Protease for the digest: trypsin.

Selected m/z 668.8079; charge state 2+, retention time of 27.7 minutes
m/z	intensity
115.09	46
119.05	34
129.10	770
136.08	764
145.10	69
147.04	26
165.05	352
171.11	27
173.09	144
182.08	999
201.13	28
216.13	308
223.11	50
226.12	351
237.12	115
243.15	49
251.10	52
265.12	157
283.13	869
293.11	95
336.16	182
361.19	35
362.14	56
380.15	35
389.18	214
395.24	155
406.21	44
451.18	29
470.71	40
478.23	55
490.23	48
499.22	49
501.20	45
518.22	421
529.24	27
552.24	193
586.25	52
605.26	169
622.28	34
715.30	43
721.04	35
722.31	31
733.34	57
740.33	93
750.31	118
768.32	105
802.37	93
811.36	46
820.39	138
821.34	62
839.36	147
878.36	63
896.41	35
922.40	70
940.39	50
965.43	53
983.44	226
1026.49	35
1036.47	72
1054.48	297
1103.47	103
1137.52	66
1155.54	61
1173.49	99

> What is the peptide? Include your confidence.
SKPQYESYATY
Confidence: high
Also possible: n/a

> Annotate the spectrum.
136.08: imm. Y, 145.10: int AT-CO, 173.09: int AT, 182.08: y1, 216.13: b2, 223.11: int SY-CO, 226.12: int PQ, 251.10: int SY, 265.12: y2-H2O, 283.13: y2, 293.11: int YE, 336.16: y3-H2O, 362.14: int YES-H2O, 380.15: int YES, 389.18: int PQY, 451.18: int ESYA, 499.22: y4-H2O, 518.22: int PQYE, 586.25: y5-H2O, 605.26: int PQYES, 715.30: y6-H2O, 733.34: b6, 768.32: int PQYESY, 802.37: b7-H2O, 820.39: b7, 878.36: y7-H2O, 965.43: b8-H2O, 983.44: b8, 1026.49: a9, 1036.47: b9-H2O, 1054.48: b9, 1103.47: y9-H2O, 1137.52: b10-H2O, 1155.54: b10

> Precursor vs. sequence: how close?
The error is +2.2 ppm, given a calculated m/z of 668.8064.